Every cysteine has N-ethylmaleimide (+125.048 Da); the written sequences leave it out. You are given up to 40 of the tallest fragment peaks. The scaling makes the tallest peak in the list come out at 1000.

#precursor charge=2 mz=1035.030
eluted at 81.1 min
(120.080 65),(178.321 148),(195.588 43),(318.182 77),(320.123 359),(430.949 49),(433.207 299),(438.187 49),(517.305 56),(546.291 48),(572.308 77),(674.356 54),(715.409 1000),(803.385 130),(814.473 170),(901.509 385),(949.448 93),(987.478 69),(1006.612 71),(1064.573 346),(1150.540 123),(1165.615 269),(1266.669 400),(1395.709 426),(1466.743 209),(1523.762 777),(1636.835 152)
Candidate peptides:
1) DGFLLGAETTYSVPTGAITR - 99%
Theoretical neutral mass: 2068.0477 Da; Bonds covered: 12 of 19; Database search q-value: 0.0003; Order not fixed by the main ion series: D1-F3, P14-T15, G16-R20
Ion assignments: 120.080: F immonium, 318.182: int. GFL, 320.123: b3, 433.207: b4, 517.305: y5, 546.291: b5, 674.356: b7, 715.409: y7, 803.385: b8, 814.473: y8, 901.509: y9, 987.478: b10-H2O, 1064.573: y10, 1150.540: b11-H2O, 1165.615: y11, 1266.669: y12, 1395.709: y13, 1466.743: y14, 1523.762: y15, 1636.835: y16

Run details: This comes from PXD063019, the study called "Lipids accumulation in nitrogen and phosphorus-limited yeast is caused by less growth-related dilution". Organisms in this study: Yarrowia lipolytica and Rhodotorula toruloides. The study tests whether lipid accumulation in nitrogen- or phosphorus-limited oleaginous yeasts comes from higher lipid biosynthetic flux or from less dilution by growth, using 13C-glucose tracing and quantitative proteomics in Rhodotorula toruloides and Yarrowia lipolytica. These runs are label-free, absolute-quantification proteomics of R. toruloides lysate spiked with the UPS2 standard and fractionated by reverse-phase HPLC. Recorded for this sample: strain: IFO0880; material: cells; method: label-free data-dependent acquisition, Orbitrap Fusion Lumos. Cleaved with trypsin. Peptide fragmentation: HCD.